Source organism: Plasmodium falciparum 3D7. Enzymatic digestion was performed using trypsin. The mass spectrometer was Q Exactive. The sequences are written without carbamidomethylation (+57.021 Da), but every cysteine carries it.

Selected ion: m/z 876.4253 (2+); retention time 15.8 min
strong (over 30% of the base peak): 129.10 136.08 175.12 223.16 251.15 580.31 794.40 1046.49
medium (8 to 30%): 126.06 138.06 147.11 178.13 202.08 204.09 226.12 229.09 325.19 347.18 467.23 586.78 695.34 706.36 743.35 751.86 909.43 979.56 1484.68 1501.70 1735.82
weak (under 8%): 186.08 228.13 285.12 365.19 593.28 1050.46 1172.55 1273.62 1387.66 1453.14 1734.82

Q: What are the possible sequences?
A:
- HINNNLHDVDIYER (high)

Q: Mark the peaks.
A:
imm Y: 136.08
y(1): 175.12
a(2): 223.16
int. IN: 228.13
int. NN: 229.09
b(2): 251.15
b(3)-H2O: 347.18
b(3): 365.19
y(3): 467.23
y(4): 580.31
b(10)^2+: 586.78
b(5): 593.28
y(5): 695.34
b(6): 706.36
y(6): 794.40
y(7): 909.43
y(8): 1046.49
b(10): 1172.55
y(10): 1273.62
y(11): 1387.66
y(12)-NH3: 1484.68
y(12): 1501.70

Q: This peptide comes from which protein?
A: RNA 3'-terminal phosphate cyclase-like protein, putative (PF3D7_1471000, Q8I717), residues 357 to 370.

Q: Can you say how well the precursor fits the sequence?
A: -1.5 ppm, based on a calculated m/z of 876.4266.

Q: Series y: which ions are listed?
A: y1, y3, y4, y5, y6, y7, y8, y10, y11 and y12.